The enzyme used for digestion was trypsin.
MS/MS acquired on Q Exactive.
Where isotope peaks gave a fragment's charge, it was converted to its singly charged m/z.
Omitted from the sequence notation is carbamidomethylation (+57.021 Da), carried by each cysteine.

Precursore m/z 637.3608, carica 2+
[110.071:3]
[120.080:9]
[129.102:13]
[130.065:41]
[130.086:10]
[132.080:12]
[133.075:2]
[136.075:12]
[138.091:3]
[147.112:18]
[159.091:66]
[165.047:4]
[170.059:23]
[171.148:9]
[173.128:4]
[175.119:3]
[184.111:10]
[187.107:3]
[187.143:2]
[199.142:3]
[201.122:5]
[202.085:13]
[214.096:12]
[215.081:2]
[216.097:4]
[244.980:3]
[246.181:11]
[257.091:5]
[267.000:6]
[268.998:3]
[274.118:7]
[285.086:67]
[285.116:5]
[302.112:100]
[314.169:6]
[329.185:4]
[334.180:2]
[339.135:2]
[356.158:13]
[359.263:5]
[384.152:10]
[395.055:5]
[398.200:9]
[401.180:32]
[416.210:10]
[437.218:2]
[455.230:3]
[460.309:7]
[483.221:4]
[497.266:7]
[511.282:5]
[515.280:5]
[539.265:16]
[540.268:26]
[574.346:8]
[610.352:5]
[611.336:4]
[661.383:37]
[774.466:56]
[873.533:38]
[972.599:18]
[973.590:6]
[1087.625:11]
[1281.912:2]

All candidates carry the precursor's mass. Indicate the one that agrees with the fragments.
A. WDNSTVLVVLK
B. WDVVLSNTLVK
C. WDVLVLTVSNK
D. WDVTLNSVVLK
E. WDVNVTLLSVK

The answer is B, WDVVLSNTLVK.

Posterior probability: 99%
Fragment annotation: y1-H2O = 129.10; y1-NH3 = 130.09; y1 = 147.11; W immonium = 159.09; int(VV-CO) = 171.15; int(LS-CO) = 173.13; int(VV) = 199.14; int(LS) = 201.12; int(NT) = 216.10; y2 = 246.18; a2 = 274.12; b2 = 302.11; int(DVV) = 314.17; y3 = 359.26; b3 = 401.18; int(LSNT) = 416.21; y4 = 460.31; y5 = 574.35; y6 = 661.38; y7 = 774.47; y8 = 873.53; y9 = 972.60; y10 = 1087.63